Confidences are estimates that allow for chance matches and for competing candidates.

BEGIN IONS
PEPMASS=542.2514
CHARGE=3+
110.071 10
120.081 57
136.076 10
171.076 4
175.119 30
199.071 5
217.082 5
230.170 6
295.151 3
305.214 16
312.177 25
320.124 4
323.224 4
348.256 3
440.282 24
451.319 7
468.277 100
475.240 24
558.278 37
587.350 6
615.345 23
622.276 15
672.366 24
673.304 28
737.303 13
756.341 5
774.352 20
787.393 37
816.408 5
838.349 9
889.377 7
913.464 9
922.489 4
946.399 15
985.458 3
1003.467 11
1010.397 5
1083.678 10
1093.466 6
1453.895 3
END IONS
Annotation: 110.071 = immonium H, 120.081 = immonium F, 136.076 = immonium Y, 175.119 = y1, 199.071 = internal-DT-H2O, 217.082 = internal-DT, 295.151 = y2-NH3, 305.214 = whole tag, 312.177 = y2, 320.124 = internal-FGD, 440.282 = a1, 468.277 = b1, 475.240 = y3, 558.278 = y4-CH4SO, 587.350 = a2, 615.345 = b2, 622.276 = y4, 672.366 = b3, 673.304 = y5-CH4SO, 737.303 = y5, 774.352 = y6-CH4SO, 787.393 = b4, 838.349 = y6, 889.377 = y7-CH4SO, 946.399 = y8-CH4SO, 985.458 = b6-H2O, 1003.467 = b6, 1010.397 = y8, 1093.466 = y9-CH4SO
Top hit: (tmtpro)-YFGDTDM(ox)YHR
Estimated confidence: near certain
Mods: a TMTpro tag on the N-terminus and oxidation on M7
Formula: C66[13C]7H102N16[15N]2O22S
Calculated mass: 1623.7312 Da
Intensity explained: 90%
Backbone bonds with an ion: 9 of 9
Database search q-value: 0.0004
Protein match: DnaJ homolog subfamily B member 12 (Dnajb12, Q9QYI4)
Location: 346-355
Residues whose order the peaks leave open: none

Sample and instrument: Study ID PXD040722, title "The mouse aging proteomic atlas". Sample origin: Mus musculus. Recorded for this sample: strain: C57BL/6J; genotype: wild type; mixed in run: ages 6, 15, 24 and 30 months. Protease used: trypsin. Instrument = Orbitrap Fusion Lumos.